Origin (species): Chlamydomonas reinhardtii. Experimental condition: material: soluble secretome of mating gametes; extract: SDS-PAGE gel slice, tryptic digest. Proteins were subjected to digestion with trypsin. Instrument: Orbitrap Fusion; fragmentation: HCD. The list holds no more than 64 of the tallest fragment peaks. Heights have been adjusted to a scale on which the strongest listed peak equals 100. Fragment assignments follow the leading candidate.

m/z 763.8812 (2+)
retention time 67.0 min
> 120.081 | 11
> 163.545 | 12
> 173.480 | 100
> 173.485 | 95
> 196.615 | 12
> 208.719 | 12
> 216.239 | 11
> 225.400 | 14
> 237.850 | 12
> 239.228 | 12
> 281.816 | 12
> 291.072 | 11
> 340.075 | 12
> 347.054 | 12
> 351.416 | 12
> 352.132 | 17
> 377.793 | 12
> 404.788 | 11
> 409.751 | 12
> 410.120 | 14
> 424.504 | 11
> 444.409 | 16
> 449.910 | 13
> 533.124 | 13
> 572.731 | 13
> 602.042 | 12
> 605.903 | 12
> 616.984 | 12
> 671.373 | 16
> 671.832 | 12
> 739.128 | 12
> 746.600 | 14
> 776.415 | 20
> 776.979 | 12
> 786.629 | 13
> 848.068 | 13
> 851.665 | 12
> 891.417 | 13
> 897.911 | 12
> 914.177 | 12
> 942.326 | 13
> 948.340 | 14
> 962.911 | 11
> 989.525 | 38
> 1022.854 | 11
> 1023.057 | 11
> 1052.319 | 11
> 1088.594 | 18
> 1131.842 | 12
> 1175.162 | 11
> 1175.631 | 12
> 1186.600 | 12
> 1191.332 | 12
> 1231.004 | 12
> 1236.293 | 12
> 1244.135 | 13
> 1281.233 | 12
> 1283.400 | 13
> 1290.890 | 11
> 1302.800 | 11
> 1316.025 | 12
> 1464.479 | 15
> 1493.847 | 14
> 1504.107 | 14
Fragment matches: 120.081: Imm-F, 352.132: b3+, 776.415: y7+, 989.525: y9+, 1088.594: y10+, 1175.631: y11+
Putative IDs:
* FGM(+15.99)SVNVATLQDTK (prob. 90%)
Modifications: oxidation on M3 | Molecular formula: C65H107N17O23S | Precursor mass error: +2.1 ppm | Explained intensity: 12% | Bond coverage: 4 of 13 | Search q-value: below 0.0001 | Source protein: Mg-protoporphyrin IX chelatase (CHLRE_12g510800v5, A8IKQ6) | Measured neutral mass: 1525.748 Da